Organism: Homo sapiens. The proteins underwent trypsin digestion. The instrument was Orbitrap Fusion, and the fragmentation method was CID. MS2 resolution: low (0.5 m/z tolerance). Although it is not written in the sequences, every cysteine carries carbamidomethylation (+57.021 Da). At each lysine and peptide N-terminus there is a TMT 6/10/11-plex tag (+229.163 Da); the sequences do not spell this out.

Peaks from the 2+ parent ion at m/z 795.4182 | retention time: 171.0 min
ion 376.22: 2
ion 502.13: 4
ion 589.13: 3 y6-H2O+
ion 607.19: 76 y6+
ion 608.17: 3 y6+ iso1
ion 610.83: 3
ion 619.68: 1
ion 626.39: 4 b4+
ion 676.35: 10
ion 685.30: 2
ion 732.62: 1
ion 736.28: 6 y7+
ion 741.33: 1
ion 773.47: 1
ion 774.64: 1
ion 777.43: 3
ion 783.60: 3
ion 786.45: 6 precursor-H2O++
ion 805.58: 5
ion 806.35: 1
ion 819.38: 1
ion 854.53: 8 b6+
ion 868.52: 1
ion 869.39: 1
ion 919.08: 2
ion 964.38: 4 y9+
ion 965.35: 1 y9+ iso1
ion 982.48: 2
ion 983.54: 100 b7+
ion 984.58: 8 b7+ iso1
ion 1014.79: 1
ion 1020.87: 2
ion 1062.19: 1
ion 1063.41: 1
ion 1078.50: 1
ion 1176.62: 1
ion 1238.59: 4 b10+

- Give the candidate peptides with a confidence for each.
  1. AILVDLEPGTMDS - 0.99

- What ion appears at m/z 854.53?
  Peak at m/z 854.53, assigned b6+: the first 6 residues (AILVDL), charge 1+.

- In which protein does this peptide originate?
  Tubulin beta-3 chain (TUBB3, Q13509), residues 63 to 75; the same sequence is also encoded elsewhere (other genes: 3).

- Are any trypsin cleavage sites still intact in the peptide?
  No missed cleavages.